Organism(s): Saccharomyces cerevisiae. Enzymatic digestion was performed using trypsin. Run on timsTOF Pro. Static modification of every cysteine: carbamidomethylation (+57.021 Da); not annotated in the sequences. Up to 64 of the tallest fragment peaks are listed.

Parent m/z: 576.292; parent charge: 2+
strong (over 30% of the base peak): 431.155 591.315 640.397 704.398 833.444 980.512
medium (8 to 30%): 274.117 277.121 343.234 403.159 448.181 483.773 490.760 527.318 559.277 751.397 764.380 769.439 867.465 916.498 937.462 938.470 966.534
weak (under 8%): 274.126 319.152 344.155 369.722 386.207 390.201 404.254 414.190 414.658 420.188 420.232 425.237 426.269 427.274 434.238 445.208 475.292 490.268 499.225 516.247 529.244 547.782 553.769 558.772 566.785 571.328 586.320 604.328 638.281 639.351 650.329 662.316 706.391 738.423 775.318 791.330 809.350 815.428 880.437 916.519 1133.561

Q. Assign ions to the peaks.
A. 343.234 y3, 490.268 y4, 591.315 y5, 704.398 y6, 833.444 y7, 980.512 y8, 490.760 y8²⁺, 547.782 y9²⁺, 448.181 b4, 662.316 b6, 809.350 b7, 426.269 y4-CH4SO, 527.318 y5-CH4SO, 815.428 y7-H2O, 916.519 y8-CH4SO, 431.155 b4-NH3, 791.330 b7-H2O, 420.188 a4, 390.201 int(FEI), 445.208 int(TM(ox)PV)

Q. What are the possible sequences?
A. GNFEITM(ox)PVK - 99%

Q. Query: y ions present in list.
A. y3, y4, y5, y6, y7, y8 and y9.

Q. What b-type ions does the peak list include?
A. b4, b6 and b7.

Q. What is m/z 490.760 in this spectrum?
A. m/z 490.760 represents y8²⁺, namely the last 8 residues (FEITMPVK), charge 2+.